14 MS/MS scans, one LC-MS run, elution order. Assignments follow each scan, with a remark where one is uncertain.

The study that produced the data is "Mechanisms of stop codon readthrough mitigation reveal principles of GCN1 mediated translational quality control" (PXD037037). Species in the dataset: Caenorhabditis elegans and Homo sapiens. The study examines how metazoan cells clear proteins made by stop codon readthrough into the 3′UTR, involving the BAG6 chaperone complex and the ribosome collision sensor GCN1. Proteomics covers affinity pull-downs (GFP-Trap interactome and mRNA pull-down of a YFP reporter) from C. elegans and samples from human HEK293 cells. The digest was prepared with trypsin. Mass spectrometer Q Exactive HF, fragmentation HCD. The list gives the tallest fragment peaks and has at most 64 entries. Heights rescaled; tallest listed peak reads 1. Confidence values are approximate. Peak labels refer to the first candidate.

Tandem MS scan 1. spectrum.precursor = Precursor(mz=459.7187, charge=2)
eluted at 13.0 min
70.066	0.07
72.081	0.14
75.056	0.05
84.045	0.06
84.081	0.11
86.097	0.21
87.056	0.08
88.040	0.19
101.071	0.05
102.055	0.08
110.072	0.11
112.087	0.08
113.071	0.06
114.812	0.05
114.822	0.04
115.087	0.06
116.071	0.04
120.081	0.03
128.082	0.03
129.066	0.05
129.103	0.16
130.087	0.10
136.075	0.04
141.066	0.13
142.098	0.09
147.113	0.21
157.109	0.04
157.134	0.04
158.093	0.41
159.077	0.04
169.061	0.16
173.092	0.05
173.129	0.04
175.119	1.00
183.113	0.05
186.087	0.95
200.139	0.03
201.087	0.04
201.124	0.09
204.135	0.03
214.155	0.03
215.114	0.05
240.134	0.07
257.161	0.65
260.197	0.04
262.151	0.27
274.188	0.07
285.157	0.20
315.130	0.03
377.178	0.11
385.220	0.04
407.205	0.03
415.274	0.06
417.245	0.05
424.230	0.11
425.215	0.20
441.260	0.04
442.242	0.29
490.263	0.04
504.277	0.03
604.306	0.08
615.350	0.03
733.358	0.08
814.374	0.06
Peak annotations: 84.045 E-18 immonium | 86.097 L/I immonium | 87.056 a1 | 102.055 E immonium | 112.087 R-17 immonium | 157.109 y1-18 | 158.093 a2 | 169.061 b2-17 | 173.092 int AE-28 | 175.119 y1 | 186.087 b2 | 201.087 int AE | 262.151 y2 | 315.130 b3 | 377.178 y3 | 490.263 y4 | 604.306 y5
Top candidate: NAENIN(+0.98)SR
Assignment confidence: 0.98
Formula: C35H59N13O16
Cleavages seen: 6 of 7
Measured neutral mass: 917.423 Da

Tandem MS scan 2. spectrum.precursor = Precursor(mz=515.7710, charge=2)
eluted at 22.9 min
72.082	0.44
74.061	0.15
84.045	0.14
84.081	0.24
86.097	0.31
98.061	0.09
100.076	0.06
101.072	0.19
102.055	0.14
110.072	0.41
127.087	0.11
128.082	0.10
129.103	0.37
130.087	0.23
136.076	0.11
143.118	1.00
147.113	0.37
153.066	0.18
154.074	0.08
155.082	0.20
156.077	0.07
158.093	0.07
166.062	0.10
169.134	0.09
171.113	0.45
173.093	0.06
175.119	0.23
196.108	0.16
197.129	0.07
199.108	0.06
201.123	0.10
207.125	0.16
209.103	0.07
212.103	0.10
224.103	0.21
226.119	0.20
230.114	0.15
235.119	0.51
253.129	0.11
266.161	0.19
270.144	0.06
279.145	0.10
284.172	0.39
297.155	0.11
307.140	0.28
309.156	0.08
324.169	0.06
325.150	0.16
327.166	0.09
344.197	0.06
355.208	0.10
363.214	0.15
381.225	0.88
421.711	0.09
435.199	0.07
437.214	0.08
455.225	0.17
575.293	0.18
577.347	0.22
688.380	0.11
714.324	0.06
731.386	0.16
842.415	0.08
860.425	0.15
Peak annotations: 72.082 V immonium | 84.045 E-18 immonium | 84.081 K-17 immonium | 102.055 E immonium | 110.072 H immonium | 129.103 y1-18 | 130.087 y1-17 | 136.076 Y immonium | 143.118 a2 | 147.113 y1 | 171.113 b2 | 266.161 y2-18 | 284.172 y2 | 355.208 y3 | 421.711 y8-18^2+ | 575.293 y5 | 731.386 y7 | 842.415 y8-18 | 860.425 y8
Top candidate: AVEGVGYAHK
Assignment confidence: 0.99
Formula: C46H71N13O14
Cleavages seen: 6 of 9
Measured neutral mass: 1029.527 Da
Cleavage: one end was not made by the enzyme

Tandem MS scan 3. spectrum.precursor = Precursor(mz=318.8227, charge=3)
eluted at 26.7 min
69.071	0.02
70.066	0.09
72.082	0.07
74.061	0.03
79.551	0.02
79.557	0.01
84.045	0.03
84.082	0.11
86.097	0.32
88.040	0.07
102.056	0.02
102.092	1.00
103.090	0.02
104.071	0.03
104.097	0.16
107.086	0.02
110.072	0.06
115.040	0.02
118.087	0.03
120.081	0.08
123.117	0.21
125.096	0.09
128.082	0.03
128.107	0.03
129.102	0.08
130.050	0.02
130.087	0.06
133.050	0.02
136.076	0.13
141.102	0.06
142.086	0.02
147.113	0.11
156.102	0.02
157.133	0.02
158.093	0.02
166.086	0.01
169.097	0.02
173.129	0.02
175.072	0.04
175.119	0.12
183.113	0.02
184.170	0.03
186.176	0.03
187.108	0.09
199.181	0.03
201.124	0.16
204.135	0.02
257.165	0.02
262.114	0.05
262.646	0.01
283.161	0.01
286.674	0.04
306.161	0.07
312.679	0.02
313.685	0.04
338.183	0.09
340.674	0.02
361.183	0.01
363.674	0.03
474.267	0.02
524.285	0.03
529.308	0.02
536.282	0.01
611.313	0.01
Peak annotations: 79.551 y1-17^2+ | 86.097 L/I immonium | 88.040 a1 | 136.076 Y immonium | 158.093 y1-17 | 175.119 y1 | 201.124 a2 | 262.646 y3^2+ | 306.161 y4^2+ | 338.183 y2 | 363.674 y5^2+ | 524.285 y3 | 611.313 y4
Top candidate: DIDSK(+58.01)YR
Assignment confidence: 0.75
Measured neutral mass: 953.446 Da

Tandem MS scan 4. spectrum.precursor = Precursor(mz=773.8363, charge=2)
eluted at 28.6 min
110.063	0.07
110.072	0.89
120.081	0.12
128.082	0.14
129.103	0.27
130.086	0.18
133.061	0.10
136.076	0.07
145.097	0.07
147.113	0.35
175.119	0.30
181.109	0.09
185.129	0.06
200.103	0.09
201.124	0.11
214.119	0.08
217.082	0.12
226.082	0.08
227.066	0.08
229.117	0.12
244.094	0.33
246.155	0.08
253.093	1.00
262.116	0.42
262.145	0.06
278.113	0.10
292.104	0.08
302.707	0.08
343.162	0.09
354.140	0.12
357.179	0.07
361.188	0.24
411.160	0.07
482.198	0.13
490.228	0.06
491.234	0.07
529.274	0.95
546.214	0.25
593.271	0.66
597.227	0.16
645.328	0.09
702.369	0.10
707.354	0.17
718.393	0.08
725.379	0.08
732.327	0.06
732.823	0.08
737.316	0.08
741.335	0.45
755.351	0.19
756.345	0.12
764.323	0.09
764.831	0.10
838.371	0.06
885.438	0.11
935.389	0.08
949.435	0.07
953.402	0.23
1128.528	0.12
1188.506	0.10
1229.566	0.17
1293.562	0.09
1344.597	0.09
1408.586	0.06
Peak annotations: 110.072 H immonium | 175.119 y1 | 244.094 int GAD | 253.093 b2 | 354.140 b3 | 357.179 int DQI | 411.160 b4 | 482.198 b5 | 529.274 y5-64 | 593.271 y5 | 597.227 b6 | 741.335 precursor-64^2+ | 764.323 precursor-18^2+ | 764.831 precursor-17^2+ | 838.371 b8 | 885.438 y8-64 | 935.389 b9-18 | 949.435 y8 | 953.402 b9 | 1128.528 y11-64 | 1229.566 y12-64 | 1293.562 y12 | 1344.597 y13-64 | 1408.586 y13
Top candidate: HDTGADQIDPSSM(+15.99)R at M+1
Assignment confidence: 0.85
Other contenders: HDTGADQIDP(+15.99)SSMR at M+1 [0.15]
Formula: C60H96N20O26S
Cleavages seen: 9 of 13
Measured neutral mass: 1545.658 Da (M+1 peak)

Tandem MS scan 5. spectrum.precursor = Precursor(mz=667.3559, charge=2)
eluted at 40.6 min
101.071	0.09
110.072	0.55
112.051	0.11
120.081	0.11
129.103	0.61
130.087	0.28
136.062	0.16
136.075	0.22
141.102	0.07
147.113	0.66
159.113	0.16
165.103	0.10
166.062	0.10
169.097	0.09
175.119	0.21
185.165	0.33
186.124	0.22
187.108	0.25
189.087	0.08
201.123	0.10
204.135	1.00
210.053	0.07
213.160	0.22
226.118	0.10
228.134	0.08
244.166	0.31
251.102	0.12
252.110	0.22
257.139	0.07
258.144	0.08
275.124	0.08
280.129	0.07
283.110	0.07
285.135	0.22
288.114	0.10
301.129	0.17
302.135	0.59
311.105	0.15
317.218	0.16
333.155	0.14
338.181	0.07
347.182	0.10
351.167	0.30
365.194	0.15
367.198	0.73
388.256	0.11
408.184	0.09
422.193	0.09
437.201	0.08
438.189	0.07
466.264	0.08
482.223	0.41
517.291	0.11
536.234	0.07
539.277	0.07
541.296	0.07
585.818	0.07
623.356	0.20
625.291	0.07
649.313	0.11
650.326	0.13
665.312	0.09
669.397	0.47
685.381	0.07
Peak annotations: 110.072 H immonium | 120.081 F immonium | 129.103 y1-18 | 130.087 y1-17 | 147.113 y1 | 186.124 y2-18 | 187.108 y2-17 | 204.135 y2 | 301.129 b2 | 317.218 y3 | 365.194 int HNI | 388.256 y4 | 438.189 b3 | 466.264 int PPSAL | 517.291 y10^2+ | 665.312 b5 | 669.397 y7
Top candidate: FH(+15.99)HNIPPSALGK
Assignment confidence: 0.55
Other contenders: FHH(+15.99)NIPPSALGK [0.10]
Measured neutral mass: 1332.697 Da

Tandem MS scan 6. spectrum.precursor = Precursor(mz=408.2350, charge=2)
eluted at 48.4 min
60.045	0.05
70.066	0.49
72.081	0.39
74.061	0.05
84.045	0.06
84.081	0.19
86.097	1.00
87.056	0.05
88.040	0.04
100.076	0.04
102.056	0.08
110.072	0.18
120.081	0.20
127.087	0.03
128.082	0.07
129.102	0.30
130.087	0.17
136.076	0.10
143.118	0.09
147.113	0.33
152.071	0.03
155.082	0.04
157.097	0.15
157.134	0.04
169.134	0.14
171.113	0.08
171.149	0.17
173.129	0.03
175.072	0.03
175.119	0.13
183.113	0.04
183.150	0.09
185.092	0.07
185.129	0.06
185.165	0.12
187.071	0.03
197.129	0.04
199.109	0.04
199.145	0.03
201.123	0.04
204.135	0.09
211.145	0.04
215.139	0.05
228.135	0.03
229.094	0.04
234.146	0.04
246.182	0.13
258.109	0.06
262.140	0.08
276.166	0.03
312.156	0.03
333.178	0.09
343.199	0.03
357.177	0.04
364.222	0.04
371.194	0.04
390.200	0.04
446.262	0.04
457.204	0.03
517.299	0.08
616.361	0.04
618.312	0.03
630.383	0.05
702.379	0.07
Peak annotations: 60.045 a1 | 70.066 P immonium | 84.081 K-17 immonium | 86.097 L/I immonium | 88.040 D immonium | 129.102 y1-18 | 130.087 y1-17 | 147.113 y1 | 157.097 a2 | 157.134 int LA-28 | 183.150 int PL-28 | 185.092 b2 | 185.129 int LA | 187.071 int AD | 211.145 int PL | 262.140 y2 | 333.178 y3 | 364.222 y7^2+ | 371.194 int AIAD | 446.262 y4 | 517.299 y5 | 630.383 y6
Top candidate: SPLAIADK at M+1
Assignment confidence: 0.90
Formula: C36H63N9O12
Cleavages seen: 7 of 7
Measured neutral mass: 814.455 Da (M+1 peak)

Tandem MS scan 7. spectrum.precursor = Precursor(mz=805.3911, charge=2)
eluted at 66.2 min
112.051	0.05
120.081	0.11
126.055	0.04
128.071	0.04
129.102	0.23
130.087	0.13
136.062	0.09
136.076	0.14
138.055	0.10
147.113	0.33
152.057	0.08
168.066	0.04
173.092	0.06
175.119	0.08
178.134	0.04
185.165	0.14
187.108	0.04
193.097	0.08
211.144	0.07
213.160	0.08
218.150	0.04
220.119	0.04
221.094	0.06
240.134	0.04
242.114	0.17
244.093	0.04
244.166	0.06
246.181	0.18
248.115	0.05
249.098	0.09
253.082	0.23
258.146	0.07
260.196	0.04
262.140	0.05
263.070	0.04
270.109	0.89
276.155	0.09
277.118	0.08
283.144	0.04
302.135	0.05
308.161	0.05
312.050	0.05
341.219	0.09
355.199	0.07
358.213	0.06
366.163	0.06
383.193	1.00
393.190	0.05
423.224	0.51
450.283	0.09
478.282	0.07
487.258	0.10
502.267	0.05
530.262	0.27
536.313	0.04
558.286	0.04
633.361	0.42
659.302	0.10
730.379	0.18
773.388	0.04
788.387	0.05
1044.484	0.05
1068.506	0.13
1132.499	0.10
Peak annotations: 120.081 F immonium | 129.102 y1-18 | 130.087 y1-17 | 136.076 Y immonium | 147.113 y1 | 185.165 a2 | 213.160 b2 | 246.181 y2 | 341.219 b3 | 450.283 a4 | 478.282 b4 | 773.388 precursor-64^2+ | 1068.506 y9-64 | 1132.499 y9
Top candidate: LVQHP(+15.99)NSYFM(+15.99)DVK
Assignment confidence: 0.35
Measured neutral mass: 1608.768 Da

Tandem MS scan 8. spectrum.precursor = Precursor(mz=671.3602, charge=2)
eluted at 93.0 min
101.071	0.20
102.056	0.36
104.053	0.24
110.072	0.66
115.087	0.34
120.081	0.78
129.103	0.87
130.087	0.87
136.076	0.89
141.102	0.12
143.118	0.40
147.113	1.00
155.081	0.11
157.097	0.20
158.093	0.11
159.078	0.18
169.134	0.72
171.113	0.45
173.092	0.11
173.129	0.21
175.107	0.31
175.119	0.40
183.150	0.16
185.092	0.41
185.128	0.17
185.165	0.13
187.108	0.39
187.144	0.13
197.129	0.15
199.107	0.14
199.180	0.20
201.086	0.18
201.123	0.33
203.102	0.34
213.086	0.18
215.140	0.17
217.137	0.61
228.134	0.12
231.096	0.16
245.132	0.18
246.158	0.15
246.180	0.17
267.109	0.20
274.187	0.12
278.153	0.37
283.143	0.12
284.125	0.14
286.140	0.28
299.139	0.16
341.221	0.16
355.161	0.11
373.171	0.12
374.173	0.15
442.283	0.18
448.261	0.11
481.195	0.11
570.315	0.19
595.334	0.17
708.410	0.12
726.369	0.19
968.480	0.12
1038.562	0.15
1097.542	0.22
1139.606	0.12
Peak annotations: 104.053 M immonium | 120.081 F immonium | 129.103 y1-18 | 130.087 y1-17 | 147.113 y1 | 175.107 a2 | 185.092 b2-18 | 203.102 b2 | 278.153 y2 | 286.140 b3-18 | 448.261 y4 | 570.315 y10^2+ | 595.334 y5 | 708.410 y6 | 1038.562 y9 | 1139.606 y10
Top candidate: TTTGSK(+58.01)IFAVMK
Assignment confidence: 0.70
Measured neutral mass: 1340.706 Da

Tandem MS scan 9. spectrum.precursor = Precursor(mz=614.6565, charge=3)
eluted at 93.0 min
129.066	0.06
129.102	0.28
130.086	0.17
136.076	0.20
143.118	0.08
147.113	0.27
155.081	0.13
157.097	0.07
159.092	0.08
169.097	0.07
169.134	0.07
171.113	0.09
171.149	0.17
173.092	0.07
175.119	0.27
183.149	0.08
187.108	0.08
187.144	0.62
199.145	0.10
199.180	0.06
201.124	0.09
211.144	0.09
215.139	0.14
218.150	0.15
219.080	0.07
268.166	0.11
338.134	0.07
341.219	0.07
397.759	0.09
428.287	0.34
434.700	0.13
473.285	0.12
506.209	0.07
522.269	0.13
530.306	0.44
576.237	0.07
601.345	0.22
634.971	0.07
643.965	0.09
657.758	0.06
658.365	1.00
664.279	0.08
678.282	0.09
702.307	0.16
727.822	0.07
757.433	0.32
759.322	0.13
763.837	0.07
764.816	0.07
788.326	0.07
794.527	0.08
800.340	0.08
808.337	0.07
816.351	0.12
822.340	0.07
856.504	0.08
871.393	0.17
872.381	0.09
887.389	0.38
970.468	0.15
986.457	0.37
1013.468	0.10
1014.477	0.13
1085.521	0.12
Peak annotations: 129.066 int GA | 129.102 int VG-28 | 136.076 Y immonium | 143.118 int AV-28 | 157.097 int VG | 171.113 int AV | 171.149 a2 | 175.119 y1 | 199.145 b2 | 473.285 y5 | 530.306 y6 | 601.345 y7 | 658.365 y8 | 757.433 y9 | 816.351 b7 | 856.504 y10 | 887.389 b8 | 986.457 b9 | 1085.521 b10
Top candidate: VVDH(+15.99)AYDAVVVGAGGAGLR
Assignment confidence: 0.35
Measured neutral mass: 1840.948 Da

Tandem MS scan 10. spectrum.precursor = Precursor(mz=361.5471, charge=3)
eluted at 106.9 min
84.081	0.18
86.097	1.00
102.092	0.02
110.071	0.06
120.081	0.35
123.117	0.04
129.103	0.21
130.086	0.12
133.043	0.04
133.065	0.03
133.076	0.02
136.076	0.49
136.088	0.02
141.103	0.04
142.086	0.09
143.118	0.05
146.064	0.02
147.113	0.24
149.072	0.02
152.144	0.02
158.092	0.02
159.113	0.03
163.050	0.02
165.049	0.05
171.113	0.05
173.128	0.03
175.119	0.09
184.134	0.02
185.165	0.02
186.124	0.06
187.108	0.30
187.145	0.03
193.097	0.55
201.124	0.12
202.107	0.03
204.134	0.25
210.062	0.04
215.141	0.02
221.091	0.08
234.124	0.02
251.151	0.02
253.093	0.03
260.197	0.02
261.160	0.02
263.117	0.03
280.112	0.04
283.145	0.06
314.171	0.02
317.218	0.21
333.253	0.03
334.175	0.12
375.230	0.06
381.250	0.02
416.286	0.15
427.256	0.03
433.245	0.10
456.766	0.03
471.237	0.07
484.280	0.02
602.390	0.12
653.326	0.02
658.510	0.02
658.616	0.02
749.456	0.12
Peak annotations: 84.081 K-17 immonium | 86.097 L/I immonium | 120.081 F immonium | 129.103 y1-18 | 130.086 y1-17 | 136.076 Y immonium | 143.118 a2 | 147.113 y1 | 159.113 y3^2+ | 171.113 b2 | 186.124 y2-18 | 187.108 y2-17 | 193.097 int GY-28 | 204.134 y2 | 221.091 int GY | 317.218 y3 | 334.175 b3 | 375.230 y6^2+ | 416.286 y4 | 433.245 int FK(+58.01)V | 456.766 y7^2+ | 602.390 y5 | 749.456 y6
Top candidate: LGYFK(+58.01)VLGK
Assignment confidence: 0.75
Measured neutral mass: 1081.619 Da

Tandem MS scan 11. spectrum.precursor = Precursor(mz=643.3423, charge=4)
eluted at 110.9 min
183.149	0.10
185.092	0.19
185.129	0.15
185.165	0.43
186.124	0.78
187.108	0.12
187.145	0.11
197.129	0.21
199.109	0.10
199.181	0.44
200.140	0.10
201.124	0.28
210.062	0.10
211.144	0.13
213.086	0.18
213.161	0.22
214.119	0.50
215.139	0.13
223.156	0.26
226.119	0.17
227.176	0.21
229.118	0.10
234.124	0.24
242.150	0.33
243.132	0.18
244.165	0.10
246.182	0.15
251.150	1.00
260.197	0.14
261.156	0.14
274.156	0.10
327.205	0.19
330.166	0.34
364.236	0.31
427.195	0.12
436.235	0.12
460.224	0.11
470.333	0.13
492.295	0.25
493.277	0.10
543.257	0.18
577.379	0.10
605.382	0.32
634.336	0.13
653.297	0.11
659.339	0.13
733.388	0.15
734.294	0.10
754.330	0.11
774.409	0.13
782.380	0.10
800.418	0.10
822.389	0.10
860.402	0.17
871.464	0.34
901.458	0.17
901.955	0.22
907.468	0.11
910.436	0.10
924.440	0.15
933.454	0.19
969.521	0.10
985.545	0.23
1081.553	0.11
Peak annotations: 214.119 int GGV | 223.156 a2 | 242.150 int LAG | 246.182 y2 | 251.150 b2 | 364.236 b3 | 492.295 b5 | 577.379 y5 | 605.382 b6 | 901.458 y17-64^2+ | 901.955 y17-64^2+ isotope | 924.440 y17-18^2+ | 933.454 y17^2+
Top candidate: LHLAGLVSDGGVHSHIDHM(+15.99)FALVK at M+1
Assignment confidence: 0.70
Measured neutral mass: 2569.340 Da (M+1 peak)

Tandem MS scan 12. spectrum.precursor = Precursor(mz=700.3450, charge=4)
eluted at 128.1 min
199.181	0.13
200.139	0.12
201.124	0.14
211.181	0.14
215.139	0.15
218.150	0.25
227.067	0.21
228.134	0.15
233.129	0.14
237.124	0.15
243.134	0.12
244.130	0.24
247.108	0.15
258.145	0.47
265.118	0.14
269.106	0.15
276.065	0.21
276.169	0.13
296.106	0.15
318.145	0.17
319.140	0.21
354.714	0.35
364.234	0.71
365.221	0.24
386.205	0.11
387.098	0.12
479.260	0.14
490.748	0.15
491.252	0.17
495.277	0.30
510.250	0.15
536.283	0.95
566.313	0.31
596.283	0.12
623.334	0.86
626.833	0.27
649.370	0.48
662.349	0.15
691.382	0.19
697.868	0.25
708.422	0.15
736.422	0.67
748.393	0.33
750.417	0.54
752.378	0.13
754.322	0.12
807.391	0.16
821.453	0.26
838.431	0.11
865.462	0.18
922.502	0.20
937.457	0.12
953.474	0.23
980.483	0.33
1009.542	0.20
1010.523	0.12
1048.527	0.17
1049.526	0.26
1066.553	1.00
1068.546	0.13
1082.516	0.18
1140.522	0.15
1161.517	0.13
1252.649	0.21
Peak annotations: 199.181 a2 | 200.139 y2-18 | 201.124 y2-17 | 215.139 int TL | 218.150 y2 | 237.124 int YT-28 | 243.134 int IE | 244.130 int K(+58.01)G | 247.108 int YT-18 | 258.145 int AK(+58.01) | 265.118 int YT | 269.106 int HM | 276.065 int DC(+57.02) | 319.140 int GNF | 364.234 b3 | 365.221 y3 | 386.205 int AAK(+58.01)G | 479.260 y4 | 490.748 b9^2+ | 491.252 b9^2+ isotope | 495.277 b4 | 536.283 y5 | 566.313 b5 | 623.334 b6 | 626.833 y12^2+ | 649.370 y6 | 662.349 y13^2+ | 697.868 y14^2+ | 708.422 a7 | 736.422 b7 | 748.393 y15^2+ | 750.417 y7 | 821.453 y8 | 865.462 b8 | 922.502 y9 | 980.483 b9 | 1009.542 y10 | 1049.526 y11-17 | 1066.553 y11 | 1140.522 b10 | 1252.649 y12
Top candidate: LLHMAGIEDC(+57.02)YTAAK(+58.01)GSTATLGNFAK
Assignment confidence: 0.75
Measured neutral mass: 2797.351 Da

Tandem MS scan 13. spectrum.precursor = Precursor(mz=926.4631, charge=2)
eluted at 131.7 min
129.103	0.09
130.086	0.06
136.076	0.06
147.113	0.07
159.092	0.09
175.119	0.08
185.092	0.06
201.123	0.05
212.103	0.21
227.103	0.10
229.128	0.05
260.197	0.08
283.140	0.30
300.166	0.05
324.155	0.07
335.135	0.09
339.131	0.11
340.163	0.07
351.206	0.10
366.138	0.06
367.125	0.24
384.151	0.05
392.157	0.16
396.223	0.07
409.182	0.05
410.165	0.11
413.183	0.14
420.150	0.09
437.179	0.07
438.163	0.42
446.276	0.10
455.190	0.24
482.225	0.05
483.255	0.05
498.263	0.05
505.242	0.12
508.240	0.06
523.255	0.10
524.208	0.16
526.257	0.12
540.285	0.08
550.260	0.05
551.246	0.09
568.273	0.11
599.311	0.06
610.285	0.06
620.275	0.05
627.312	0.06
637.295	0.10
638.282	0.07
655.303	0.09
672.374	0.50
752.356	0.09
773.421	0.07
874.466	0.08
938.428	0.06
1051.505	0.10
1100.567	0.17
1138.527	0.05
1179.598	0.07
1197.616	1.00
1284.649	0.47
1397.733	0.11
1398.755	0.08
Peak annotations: 129.103 y1-18 | 130.086 y1-17 | 147.113 y1 | 159.092 W immonium | 185.092 int SP | 201.123 int LS | 212.103 int PN | 227.103 int PE | 260.197 y2 | 283.140 int PNA | 324.155 int PPE | 340.163 int GPNA | 366.138 b4-18 | 367.125 b4-17 | 384.151 b4 | 396.223 int PNAL | 413.183 int PEW | 437.179 b5-18 | 438.163 b5-17 | 446.276 y3 | 455.190 b5 | 483.255 int PNALS | 550.260 b6-18 | 551.246 b6-17 | 568.273 b6 | 599.311 y10^2+ | 627.312 a7 | 637.295 b7-18 | 638.282 b7-17 | 655.303 b7 | 672.374 y5 | 752.356 b8 | 773.421 y6 | 874.466 y7 | 1100.567 y9 | 1179.598 y10-18 | 1197.616 y10 | 1284.649 y11 | 1397.733 y12
Top candidate: N(+0.98)GPNALSPPETTPEWIK
Assignment confidence: 0.70
Other contenders: NGPN(+0.98)ALSPPETTPEWIK [0.25]
Measured neutral mass: 1850.912 Da

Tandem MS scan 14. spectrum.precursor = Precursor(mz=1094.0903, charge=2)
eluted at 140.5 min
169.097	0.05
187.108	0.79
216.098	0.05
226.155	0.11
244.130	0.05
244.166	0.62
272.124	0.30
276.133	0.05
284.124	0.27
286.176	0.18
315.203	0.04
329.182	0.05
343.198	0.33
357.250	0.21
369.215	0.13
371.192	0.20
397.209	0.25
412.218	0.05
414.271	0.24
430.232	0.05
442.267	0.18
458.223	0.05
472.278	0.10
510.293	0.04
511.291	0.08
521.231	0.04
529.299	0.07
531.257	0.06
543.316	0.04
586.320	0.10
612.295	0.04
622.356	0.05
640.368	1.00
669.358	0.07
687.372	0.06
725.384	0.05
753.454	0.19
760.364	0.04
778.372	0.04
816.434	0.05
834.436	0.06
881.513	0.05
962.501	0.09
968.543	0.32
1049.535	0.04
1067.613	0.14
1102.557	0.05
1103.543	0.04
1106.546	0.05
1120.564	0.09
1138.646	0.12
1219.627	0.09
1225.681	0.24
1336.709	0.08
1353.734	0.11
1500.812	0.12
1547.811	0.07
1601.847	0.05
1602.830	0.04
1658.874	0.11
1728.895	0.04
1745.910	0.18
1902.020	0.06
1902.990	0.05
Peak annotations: 169.097 int PA | 187.108 int VS | 216.098 int QS | 226.155 y2-18 | 244.130 int K(+58.01)G | 244.166 y2 | 276.133 int FQ | 284.124 int PAD | 286.176 b2 | 315.203 a3 | 329.182 int SQL | 343.198 b3 | 357.250 y3 | 397.209 int LPAD | 414.271 a4 | 430.232 int K(+58.01)GVS | 442.267 b4 | 472.278 y4 | 511.291 b5-18 | 529.299 b5 | 543.316 y5 | 586.320 b6 | 622.356 y6-18 | 640.368 y6 | 669.358 b7-18 | 687.372 b7 | 753.454 y7 | 816.434 b8-18 | 834.436 b8 | 881.513 y8 | 962.501 b9 | 968.543 y9 | 1049.535 b10 | 1067.613 y10 | 1102.557 b11-18 | 1103.543 b11-17 | 1120.564 b11 | 1138.646 y11 | 1219.627 b12 | 1225.681 y12 | 1336.709 y13-17 | 1353.734 y13 | 1500.812 y14 | 1547.811 b15 | 1601.847 y15 | 1658.874 y16 | 1728.895 y17-17 | 1745.910 y17
Top candidate: VK(+58.01)GVSGTFQSAVSQLPADLPK
Assignment confidence: 0.75
Measured neutral mass: 2186.166 Da